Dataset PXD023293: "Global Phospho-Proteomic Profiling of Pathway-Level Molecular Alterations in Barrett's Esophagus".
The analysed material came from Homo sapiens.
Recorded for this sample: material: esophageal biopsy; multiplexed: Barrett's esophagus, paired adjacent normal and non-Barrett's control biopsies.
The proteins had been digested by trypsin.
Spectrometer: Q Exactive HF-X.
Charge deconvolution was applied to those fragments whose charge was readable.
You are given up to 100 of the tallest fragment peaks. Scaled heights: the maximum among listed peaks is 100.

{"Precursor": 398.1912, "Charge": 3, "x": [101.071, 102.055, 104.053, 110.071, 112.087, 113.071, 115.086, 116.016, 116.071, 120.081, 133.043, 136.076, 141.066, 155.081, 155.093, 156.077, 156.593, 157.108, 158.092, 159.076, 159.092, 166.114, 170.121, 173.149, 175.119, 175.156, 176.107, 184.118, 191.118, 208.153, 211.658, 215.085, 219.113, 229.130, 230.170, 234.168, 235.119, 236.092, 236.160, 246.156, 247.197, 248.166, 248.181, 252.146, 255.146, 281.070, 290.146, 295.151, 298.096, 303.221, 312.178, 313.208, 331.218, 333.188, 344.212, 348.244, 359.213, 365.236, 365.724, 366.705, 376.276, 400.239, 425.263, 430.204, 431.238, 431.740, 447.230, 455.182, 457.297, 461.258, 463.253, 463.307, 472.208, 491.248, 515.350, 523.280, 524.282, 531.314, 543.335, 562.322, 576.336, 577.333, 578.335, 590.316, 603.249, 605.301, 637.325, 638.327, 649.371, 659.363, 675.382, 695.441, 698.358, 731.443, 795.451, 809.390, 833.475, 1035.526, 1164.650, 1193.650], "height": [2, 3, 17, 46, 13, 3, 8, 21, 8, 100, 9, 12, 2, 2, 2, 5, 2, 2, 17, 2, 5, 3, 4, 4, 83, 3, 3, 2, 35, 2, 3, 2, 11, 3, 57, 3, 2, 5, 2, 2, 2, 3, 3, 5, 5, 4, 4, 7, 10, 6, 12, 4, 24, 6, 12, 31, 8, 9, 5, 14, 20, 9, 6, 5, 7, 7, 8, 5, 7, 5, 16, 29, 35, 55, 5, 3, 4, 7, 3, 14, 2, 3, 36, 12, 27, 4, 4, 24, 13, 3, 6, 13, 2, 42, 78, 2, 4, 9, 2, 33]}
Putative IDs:
1) (+229.16)-TC(+57.02)VMC(+57.02)HR: confident
Mods: a TMT 6/10/11-plex tag on the N-terminus, carbamidomethylation on C2 and carbamidomethylation on C5
Formula: C44[13C]4H82N15[15N]O13S3
Monoisotopic mass: 1191.5514 Da
Explained intensity: 37%
Bonds covered: 6 of 6
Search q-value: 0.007
Measured neutral mass: 1191.552 Da
Cleavage: one end was not made by the enzyme
Peaks accounted for: 104.05 = imm. M, 110.07 = imm. H, 112.09 = imm. R-NH3, 133.04 = imm. C(cam), 156.59 = y2 2+, 157.11 = y1-H2O, 158.09 = y1-NH3, 175.12 = y1, 230.17 = whole tag, 295.15 = y2-NH3, 303.22 = a1, 312.18 = y2, 331.22 = b1, 455.18 = y3-NH3, 463.25 = a2, 472.21 = y3, 491.25 = b2, 562.32 = a3, 590.32 = b3, 603.25 = y4